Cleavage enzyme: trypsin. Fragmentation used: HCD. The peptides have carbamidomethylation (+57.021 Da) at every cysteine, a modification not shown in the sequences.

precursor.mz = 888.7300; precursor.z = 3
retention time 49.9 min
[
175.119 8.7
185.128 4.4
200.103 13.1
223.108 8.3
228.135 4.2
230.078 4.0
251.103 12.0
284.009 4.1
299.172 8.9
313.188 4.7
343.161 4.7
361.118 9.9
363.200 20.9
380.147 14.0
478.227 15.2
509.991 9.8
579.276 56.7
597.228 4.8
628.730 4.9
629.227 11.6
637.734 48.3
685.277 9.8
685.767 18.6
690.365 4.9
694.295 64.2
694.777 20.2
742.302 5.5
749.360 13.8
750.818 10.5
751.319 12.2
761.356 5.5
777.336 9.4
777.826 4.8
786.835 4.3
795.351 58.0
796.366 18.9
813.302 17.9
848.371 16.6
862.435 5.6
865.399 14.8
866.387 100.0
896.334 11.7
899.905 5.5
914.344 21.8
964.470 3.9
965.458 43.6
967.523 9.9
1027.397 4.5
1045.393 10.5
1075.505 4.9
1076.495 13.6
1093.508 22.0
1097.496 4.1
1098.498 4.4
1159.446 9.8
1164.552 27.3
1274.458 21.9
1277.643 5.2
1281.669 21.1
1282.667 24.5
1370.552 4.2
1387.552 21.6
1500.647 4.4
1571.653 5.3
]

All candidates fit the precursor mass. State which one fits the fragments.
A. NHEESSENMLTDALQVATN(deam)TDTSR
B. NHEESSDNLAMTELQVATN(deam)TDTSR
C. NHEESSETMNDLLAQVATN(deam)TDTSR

Answer C: NHEESSETMNDLLAQVATN(deam)TDTSR. How many b and y ions match? 15 for A, 12 for B and 23 for C.

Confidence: 99%
Ion assignments: 175.119 = y1 | 185.128 = int LA | 200.103 = int AQ | 228.135 = int QV | 230.078 = int ND | 299.172 = int AQV | 313.188 = int LAQ | 343.161 = int NDL | 361.118 = int MND | 363.200 = y3 | 478.227 = y4 | 579.276 = y5 | 597.228 = b5 | 628.730 = b11-H2O++ | 629.227 = b11-NH3++ | 637.734 = b11++ | 685.277 = b12-H2O++ | 685.767 = b12-NH3++ | 694.295 = y6 | 742.302 = b13-NH3++ | 750.818 = b13++ | 751.319 = b13++ isotope | 777.336 = y7-H2O | 777.826 = b14-NH3++ | 795.351 = y7 | 813.302 = b7 | 848.371 = y8-H2O | 866.387 = y8 | 896.334 = b8-H2O | 899.905 = b16++ | 914.344 = b8 | 965.458 = y9 | 1045.393 = b9 | 1075.505 = y10-H2O | 1076.495 = y10-NH3 | 1093.508 = y10 | 1159.446 = b10 | 1164.552 = y11 | 1274.458 = b11 | 1277.643 = y12 | 1387.552 = b12 | 1500.647 = b13 | 1571.653 = b14